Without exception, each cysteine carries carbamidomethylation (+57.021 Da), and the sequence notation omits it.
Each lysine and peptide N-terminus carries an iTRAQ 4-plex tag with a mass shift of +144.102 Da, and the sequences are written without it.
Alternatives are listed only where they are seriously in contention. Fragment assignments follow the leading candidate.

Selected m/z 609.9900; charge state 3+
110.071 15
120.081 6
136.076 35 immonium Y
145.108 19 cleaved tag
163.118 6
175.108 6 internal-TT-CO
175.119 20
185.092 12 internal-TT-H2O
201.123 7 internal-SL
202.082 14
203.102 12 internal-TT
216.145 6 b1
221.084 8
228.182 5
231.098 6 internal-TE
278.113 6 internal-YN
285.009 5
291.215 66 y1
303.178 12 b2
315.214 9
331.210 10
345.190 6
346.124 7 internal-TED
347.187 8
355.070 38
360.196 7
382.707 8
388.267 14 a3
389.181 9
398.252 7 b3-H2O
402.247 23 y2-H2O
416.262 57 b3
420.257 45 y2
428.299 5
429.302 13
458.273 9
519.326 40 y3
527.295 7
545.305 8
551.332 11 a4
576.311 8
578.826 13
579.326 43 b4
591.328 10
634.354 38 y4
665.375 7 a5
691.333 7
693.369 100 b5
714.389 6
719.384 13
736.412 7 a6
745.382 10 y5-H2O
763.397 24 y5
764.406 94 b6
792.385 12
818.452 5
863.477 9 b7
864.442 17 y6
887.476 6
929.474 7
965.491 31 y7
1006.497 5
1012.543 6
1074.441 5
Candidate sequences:
- ASLYNAVTTEDVEK: 0.99
Mods: only the fixed ones
Elemental formula: C74[13C]6H130N18[15N]2O28
Error: -1.3 ppm
Matched intensity: 71%
Bond coverage: 13 of 13
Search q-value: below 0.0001
From protein: Phosphoserine aminotransferase (Psat1, Q99K85)
Stretches of unproven order: none

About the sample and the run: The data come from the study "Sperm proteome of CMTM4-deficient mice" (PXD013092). The sample originates from Mus musculus. Recorded for this sample: material: sperm; itraq mix: Cmtm4 knockout and wild type. Enzyme: trypsin. Spectra from Q Exactive.